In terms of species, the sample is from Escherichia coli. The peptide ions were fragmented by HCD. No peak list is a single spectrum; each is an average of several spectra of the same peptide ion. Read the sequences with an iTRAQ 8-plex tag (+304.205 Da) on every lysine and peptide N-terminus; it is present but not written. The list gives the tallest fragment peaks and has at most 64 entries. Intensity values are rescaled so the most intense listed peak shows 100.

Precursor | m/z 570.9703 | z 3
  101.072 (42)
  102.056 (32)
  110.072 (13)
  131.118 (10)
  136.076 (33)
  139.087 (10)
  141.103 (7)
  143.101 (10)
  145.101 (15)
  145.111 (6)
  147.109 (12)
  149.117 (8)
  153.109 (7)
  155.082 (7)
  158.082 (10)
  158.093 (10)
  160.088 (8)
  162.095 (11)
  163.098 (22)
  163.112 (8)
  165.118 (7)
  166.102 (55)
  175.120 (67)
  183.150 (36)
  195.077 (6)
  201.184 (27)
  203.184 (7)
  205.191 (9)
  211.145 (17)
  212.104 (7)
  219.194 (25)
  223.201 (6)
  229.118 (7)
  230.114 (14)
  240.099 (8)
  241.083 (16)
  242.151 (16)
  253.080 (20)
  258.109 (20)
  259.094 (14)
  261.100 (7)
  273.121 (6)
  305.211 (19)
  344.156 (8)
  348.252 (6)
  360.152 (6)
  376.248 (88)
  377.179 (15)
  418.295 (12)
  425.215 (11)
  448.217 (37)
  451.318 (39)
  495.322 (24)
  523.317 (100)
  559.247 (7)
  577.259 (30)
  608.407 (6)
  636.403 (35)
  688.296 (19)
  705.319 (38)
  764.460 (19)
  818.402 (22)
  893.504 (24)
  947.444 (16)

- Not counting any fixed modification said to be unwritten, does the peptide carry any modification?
  None to report.

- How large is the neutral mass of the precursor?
  Computed: 1709.889 Da. Method: (m/z − 1.00728) × 3.

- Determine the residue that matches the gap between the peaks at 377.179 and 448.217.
  Delta = 71.038; match: alanine (A) (residue mass 71.037).

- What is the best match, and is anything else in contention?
  AFLQELQEASDR
ID confidence: 99%

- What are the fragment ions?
  imm(Q) = 101.072, imm(E) = 102.056, y1-NH3 = 158.093, y1 = 175.120, int(QE-CO) = 230.114, int(QE-H2O) = 240.099, int(LQ) = 242.151, int(QE) = 258.109, y2-NH3 = 273.121, whole tag = 305.211, y6-H2O^2 = 344.156, a1 = 348.252, y3-NH3 = 360.152, b1 = 376.248, y3 = 377.179, y4 = 448.217, a2 = 495.322, b2 = 523.317, y5-H2O = 559.247, y5 = 577.259, a3 = 608.407, b3 = 636.403, y6-NH3 = 688.296, y6 = 705.319, b4 = 764.460, y7 = 818.402, b5 = 893.504, y8 = 947.444

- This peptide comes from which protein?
  L-asparaginase 1 (ansA, P0A962), residues 252 to 263.

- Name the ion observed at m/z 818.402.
  m/z 818.402, ion y7, the last 7 residues (LQEASDR), charge 1+.